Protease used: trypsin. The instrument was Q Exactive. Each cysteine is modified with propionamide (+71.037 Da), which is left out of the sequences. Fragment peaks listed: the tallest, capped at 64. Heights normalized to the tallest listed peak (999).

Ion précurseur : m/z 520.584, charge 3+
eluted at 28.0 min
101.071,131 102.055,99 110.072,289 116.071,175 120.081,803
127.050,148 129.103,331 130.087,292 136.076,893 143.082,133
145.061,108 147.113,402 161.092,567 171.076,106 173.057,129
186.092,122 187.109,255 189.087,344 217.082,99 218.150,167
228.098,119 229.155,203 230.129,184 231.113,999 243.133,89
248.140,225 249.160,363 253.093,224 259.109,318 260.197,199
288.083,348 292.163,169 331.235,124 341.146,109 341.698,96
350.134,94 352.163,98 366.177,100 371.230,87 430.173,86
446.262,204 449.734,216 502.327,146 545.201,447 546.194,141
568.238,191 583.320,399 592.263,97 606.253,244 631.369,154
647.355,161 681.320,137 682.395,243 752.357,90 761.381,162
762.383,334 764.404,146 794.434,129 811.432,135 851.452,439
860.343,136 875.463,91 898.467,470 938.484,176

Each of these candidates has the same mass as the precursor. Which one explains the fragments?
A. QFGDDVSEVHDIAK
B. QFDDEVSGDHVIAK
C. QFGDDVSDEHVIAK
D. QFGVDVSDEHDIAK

A, namely QFGDDVSEVHDIAK. Compare the matched b and y ions: 11 for A, 5 for B, 6 for C and 6 for D.

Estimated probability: 0.99
Annotation:
101.071  a1
102.055  Imm-E
110.072  Imm-H
120.081  Imm-F
129.103  y1-H2O
130.087  y1-NH3
147.113  y1
218.150  y2
248.140  a2
259.109  b2-NH3
288.083  GDD internal
292.163  y5++
331.235  y3
341.698  y6++
352.163  VHD internal
366.177  EVH internal
430.173  b4-H2O
446.262  y4
449.734  y8++
545.201  b5-H2O
583.320  y5
606.253  b11-H2O++
682.395  y6
811.432  y7
860.343  b8-H2O
898.467  y8